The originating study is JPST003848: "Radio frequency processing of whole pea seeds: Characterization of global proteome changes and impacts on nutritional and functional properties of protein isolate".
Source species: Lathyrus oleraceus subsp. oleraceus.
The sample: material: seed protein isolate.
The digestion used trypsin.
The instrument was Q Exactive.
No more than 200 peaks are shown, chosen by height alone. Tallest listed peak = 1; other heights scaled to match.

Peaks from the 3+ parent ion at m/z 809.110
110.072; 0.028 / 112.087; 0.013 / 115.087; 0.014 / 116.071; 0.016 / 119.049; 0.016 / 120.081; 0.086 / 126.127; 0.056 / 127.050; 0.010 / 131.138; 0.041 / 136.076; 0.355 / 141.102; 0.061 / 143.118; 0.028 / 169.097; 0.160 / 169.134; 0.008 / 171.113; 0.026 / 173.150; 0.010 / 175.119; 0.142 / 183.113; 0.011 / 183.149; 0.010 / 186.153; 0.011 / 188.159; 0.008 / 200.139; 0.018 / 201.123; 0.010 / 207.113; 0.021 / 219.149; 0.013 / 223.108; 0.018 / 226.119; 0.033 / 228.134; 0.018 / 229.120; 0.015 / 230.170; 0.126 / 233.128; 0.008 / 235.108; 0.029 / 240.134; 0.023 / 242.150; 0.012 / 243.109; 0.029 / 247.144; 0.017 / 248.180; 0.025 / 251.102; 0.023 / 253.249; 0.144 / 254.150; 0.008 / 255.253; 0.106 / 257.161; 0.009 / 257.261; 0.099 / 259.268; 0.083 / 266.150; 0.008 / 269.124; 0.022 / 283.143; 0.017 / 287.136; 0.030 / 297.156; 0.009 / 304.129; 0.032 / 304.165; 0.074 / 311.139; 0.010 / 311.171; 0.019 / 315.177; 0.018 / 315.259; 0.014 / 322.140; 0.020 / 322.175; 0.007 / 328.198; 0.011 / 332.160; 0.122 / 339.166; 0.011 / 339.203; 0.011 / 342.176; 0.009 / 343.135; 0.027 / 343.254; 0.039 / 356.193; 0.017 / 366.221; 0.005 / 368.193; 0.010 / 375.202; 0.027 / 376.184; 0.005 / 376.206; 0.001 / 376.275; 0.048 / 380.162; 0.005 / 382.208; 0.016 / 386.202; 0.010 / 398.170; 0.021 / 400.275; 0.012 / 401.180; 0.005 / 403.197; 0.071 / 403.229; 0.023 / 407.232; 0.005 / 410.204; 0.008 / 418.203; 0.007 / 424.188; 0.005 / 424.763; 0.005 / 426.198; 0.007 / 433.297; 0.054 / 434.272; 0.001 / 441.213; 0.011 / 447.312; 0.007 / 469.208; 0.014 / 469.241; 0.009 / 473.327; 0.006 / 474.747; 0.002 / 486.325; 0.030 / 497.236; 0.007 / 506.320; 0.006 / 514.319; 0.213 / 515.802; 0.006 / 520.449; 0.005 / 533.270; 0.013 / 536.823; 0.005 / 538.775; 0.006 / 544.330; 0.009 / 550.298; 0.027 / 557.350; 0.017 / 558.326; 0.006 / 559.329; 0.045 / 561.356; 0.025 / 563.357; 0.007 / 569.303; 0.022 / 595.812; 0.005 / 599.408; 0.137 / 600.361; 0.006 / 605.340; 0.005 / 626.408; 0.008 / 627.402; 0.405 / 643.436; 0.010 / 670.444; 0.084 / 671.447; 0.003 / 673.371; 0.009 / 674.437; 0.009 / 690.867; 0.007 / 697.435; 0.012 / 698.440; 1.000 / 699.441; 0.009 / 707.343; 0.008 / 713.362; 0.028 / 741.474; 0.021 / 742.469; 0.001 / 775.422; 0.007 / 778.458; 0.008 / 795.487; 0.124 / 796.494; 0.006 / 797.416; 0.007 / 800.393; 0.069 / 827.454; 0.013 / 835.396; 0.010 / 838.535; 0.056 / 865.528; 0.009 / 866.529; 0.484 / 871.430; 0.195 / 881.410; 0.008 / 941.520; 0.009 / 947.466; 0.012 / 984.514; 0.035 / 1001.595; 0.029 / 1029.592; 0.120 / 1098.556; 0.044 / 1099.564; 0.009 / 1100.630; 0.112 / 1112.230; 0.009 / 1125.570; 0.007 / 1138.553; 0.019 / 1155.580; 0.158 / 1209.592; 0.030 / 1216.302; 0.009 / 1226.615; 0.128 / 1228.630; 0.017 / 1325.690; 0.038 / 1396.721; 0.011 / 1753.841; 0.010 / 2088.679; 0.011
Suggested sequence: [TMT6plex]-LGNLAPAYAVAGNIASYFVER (99%)
Modifications: a TMT 6/10/11-plex tag on the N-terminus
Formula: C109[13C]4H174N27[15N]O31
Matched intensity: 79%
Cleavages seen: 20 of 20
Protein match: Xylulose kinase (KIW84_050626, A0A9D5ACC0)
Neutral mass: 2424.308 Da
Order not fixed by the main ion series: none
Fragment matches: 112.087 is Imm-R-NH3 | 120.081 is Imm-F | 126.127 is reporter ion | 131.138 is reporter ion | 136.076 is Imm-Y | 141.102 is AP-CO internal | 143.118 is AV-CO internal | 169.097 is AP internal | 171.113 is AV internal | 175.119 is y1 | 200.139 is NL-CO internal | 201.123 is VE-CO internal | 207.113 is AY-CO internal | 219.149 is FV-CO internal | 223.108 is SY-CO internal | 228.134 is NL internal | 229.120 is VE internal | 230.170 is cleaved tag | 235.108 is AY internal | 240.134 is APA internal | 242.150 is AVA internal | 243.109 is AGN internal | 247.144 is FV internal | 251.102 is SY internal | 283.143 is YF-CO internal | 287.136 is y2-NH3 | 304.129 is ASY-H2O internal | 304.165 is y2 | 311.139 is YF internal | 315.259 is a1 | 322.140 is ASY internal | 332.160 is PAY internal | 342.176 is VAGN internal | 343.254 is b1 | 356.193 is GNLA internal | 376.184 is FVE internal | 380.162 is SYF-H2O internal | 386.202 is y3-NH3 | 398.170 is SYF internal | 400.275 is b2 | 403.197 is APAY internal | 403.229 is y3 | 410.204 is YFV internal | 469.208 is ASYF internal | 486.325 is a3 | 497.236 is SYFV internal | 514.319 is b3 | 533.270 is y4-NH3 | 550.298 is y4 | 599.408 is a4 | 627.402 is b4 | 670.444 is a5 | 671.447 is a5 isotope | 698.440 is b5 | 699.441 is b5 isotope | 713.362 is y5 | 778.458 is b6-NH3 | 795.487 is b6 | 796.494 is b6 isotope | 800.393 is y6 | 838.535 is a7 | 866.529 is b7 | 871.430 is y7 | 984.514 is y8 | 1001.595 is a8 | 1029.592 is b8 | 1098.556 is y9 | 1099.564 is y9 isotope | 1100.630 is b9 | 1138.553 is y10-NH3 | 1155.580 is y10 | 1209.592 is y11-NH3 | 1226.615 is y11 | 1325.690 is y12 | 1396.721 is y13